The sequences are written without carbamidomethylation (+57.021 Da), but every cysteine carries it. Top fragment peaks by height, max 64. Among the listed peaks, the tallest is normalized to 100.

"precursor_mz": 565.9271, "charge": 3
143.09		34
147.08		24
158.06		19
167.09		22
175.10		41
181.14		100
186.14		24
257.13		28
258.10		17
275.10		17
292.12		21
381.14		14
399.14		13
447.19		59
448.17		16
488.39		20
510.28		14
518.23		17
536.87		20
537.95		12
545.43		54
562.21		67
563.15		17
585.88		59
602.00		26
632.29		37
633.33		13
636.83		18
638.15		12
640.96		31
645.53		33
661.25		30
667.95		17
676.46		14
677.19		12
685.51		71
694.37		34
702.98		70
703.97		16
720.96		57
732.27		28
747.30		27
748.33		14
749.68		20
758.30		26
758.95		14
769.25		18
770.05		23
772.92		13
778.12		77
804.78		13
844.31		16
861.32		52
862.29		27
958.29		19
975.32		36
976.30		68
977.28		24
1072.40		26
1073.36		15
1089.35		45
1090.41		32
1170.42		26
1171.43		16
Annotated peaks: 175.10 y1 | 518.23 y4 | 632.29 y5 | 747.30 y6 | 861.32 y7 | 975.32 y8 | 488.39 y8 2+ | 1089.35 y9 | 545.43 y9 2+ | 602.00 y10 2+ | 645.53 y11 2+ | 702.98 y12 2+ | 292.12 b2 | 158.06 y1-NH3 | 399.14 y3-H2O | 275.10 b2-NH3 | 633.33 y5 13C | 748.33 y6 13C | 862.29 y7 13C | 1090.41 y9 13C
Suggested sequence: YQN[Deamidated]SINNNDNTNKR (favoured, 70%) or YQNSIN[Deamidated]NNDNTNKR (outside chance, 15%) or YQNSINN[Deamidated]NDNTNKR (outside chance, 5%)
The doubt is over which residue is modified.

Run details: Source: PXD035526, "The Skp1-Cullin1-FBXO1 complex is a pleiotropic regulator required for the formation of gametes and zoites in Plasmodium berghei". The sample under study is from Plasmodium berghei anka. The study examines the role of the SKP1/Cullin1/FBXO1 E3 ubiquitin ligase complex across Plasmodium berghei development. These runs are anti-HA co-immunoprecipitations of HA-tagged complex components (for example RBX1, SKP1, FBXO1, FBXL2, CDPK1) from purified gametocytes or ookinetes, compared with untagged wild-type controls, to identify interacting proteins. Experimental condition: strain: ANKA; extract: anti-HA co-immunoprecipitation. The fragment scans are low resolution (about ±0.5 m/z).